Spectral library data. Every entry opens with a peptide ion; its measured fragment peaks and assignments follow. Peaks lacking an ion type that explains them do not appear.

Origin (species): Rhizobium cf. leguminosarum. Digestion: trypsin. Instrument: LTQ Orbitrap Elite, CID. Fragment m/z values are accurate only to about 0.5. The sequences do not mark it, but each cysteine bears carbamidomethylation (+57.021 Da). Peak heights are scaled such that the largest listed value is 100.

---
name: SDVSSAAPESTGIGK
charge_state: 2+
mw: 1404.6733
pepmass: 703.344
mz: [299.00, 316.99, 371.01, 430.02, 458.02, 500.17, 529.10, 547.04, 552.59, 590.18, 600.05, 602.12, 618.10, 788.27, 789.15, 859.28, 860.25, 930.35, 1017.39, 1104.39, 1202.39]
intensity: [7, 4, 11, 4, 6, 24, 20, 14, 4, 4, 21, 4, 31, 100, 17, 48, 6, 20, 11, 13, 10]
ion: ["y(3)-H2O", "y(3)", "b(4)-H2O", "y(9)^2", "b(5)-H2O", "y(11)-H2O^2", "b(6)-H2O", "b(6)", "y(12)^2", "a(7)", "b(7)-H2O", "y(13)^2", "b(7)", "y(8)", "y(8)+i", "y(9)", "y(9)+i", "y(10)", "y(11)", "y(12)", "b(13)"]
Match confidence: confident

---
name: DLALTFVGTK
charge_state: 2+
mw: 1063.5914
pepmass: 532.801
mz: [200.86, 228.84, 247.91, 287.92, 299.92, 304.99, 404.03, 413.14, 418.60, 496.16, 514.29, 523.66, 551.18, 652.20, 653.14, 760.36, 765.35, 817.34, 836.36, 837.36, 918.40]
intensity: [41, 33, 4, 4, 49, 15, 9, 30, 7, 7, 25, 55, 32, 100, 14, 8, 51, 6, 75, 14, 4]
ion: ["a(2)", "b(2)", "y(2)", "y(3)-NH3", "b(3)", "y(3)", "y(4)", "b(4)", "y(8)^2", "b(5)-H2O", "b(5)", "prec-H2O^2", "y(5)", "y(6)", "y(6)+i", "b(7)", "y(7)", "b(8)", "y(8)", "y(8)+i", "b(9)"]
Match confidence: confident

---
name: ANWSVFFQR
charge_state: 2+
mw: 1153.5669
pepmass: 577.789
mz: [372.03, 441.96, 450.10, 459.03, 485.10, 540.09, 558.12, 568.62, 597.18, 598.04, 688.23, 696.24, 783.23, 784.29, 969.39]
intensity: [8, 10, 28, 10, 31, 35, 16, 51, 100, 13, 7, 27, 47, 12, 28]
ion: ["b(3)", "b(4)-NH3", "y(3)", "b(4)", "y(7)^2", "b(5)-H2O", "b(5)", "prec-H2O^2", "y(4)", "y(4)+i", "b(6)-NH3", "y(5)", "y(6)", "y(6)+i", "y(7)"]
Match confidence: confident

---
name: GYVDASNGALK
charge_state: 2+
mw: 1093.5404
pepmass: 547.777
mz: [192.84, 220.90, 260.05, 320.00, 388.17, 428.67, 435.00, 437.58, 502.19, 506.03, 538.61, 589.18, 590.18, 593.09, 642.23, 660.28, 690.17, 775.28, 776.28, 835.20, 874.29, 875.30, 948.34]
intensity: [32, 37, 8, 20, 7, 7, 12, 46, 12, 23, 33, 40, 8, 9, 11, 19, 12, 100, 26, 13, 49, 13, 16]
ion: ["a(2)", "b(2)", "y(2)", "b(3)", "y(4)", "y(9)-H2O^2", "b(4)", "y(9)^2", "y(5)", "b(5)", "prec-H2O^2", "y(6)", "y(6)+i", "b(6)", "y(7)-H2O", "y(7)", "b(7)-NH3", "y(8)", "y(8)+i", "b(9)", "y(9)", "y(9)+i", "b(10)"]
Match confidence: confident

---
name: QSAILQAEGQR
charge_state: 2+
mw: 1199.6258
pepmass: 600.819
mz: [215.85, 286.94, 360.02, 383.01, 384.16, 457.60, 489.16, 490.13, 496.17, 497.05, 513.16, 560.17, 561.10, 591.77, 624.19, 688.20, 689.26, 695.23, 801.30, 824.29, 841.36, 914.52, 985.52]
intensity: [3, 3, 12, 14, 3, 3, 9, 3, 9, 4, 3, 19, 4, 100, 5, 22, 5, 5, 16, 3, 3, 3, 3]
ion: ["b(2)", "b(3)", "y(3)", "b(4)-NH3", "b(4)-NH3+i", "y(8)^2", "y(4)", "y(4)+i", "b(5)-NH3", "b(5)-NH3+i", "b(5)", "y(5)", "y(5)+i", "prec-H2O^2", "b(6)-NH3", "y(6)", "y(6)+i", "b(7)-NH3", "y(7)", "b(8)-NH3", "b(8)", "y(8)", "y(9)"]
Match confidence: confident

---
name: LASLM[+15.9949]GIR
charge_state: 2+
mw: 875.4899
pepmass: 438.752
mz: [156.91, 174.91, 184.92, 345.03, 346.57, 430.04, 492.15, 605.20, 692.27, 693.21]
intensity: [10, 8, 17, 13, 19, 100, 15, 9, 70, 26]
ion: ["a(2) or y(1)-H2O", "y(1)", "b(2)", "y(3)", "y(6)^2", "prec-H2O^2", "y(4)", "y(5)", "y(6)", "y(6)+i"]
Match confidence: confident